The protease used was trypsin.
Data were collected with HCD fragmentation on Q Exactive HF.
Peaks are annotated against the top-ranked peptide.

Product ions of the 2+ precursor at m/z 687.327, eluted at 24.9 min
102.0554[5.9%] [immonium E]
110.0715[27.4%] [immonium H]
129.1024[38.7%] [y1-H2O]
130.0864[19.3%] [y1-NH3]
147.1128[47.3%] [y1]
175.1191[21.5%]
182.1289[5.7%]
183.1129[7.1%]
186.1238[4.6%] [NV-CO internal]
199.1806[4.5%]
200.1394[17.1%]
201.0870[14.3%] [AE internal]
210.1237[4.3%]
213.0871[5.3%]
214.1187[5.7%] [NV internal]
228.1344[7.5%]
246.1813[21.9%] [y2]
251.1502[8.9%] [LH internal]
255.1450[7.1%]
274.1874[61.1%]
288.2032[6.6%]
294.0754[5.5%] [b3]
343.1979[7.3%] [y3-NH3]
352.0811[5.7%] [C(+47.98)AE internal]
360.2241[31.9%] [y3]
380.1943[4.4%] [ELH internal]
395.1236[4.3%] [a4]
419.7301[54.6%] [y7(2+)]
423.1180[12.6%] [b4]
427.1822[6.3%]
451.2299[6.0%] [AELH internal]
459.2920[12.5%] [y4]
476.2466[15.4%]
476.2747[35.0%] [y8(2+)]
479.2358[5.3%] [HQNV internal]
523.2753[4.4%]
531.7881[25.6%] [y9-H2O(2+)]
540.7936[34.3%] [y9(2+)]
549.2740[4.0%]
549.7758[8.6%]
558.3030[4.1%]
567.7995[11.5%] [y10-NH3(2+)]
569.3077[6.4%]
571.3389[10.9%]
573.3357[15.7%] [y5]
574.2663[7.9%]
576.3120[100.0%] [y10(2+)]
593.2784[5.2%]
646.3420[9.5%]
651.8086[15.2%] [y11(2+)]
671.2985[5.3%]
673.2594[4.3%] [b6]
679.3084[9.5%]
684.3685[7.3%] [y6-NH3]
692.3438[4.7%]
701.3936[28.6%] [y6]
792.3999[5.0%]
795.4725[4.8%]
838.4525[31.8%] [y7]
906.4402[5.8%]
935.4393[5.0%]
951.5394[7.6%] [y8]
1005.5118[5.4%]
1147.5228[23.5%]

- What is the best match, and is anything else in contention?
  AC(+47.98)AELHQNVNVK, 0.90

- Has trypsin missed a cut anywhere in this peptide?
  Zero missed sites.

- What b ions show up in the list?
  b3, b4 and b6.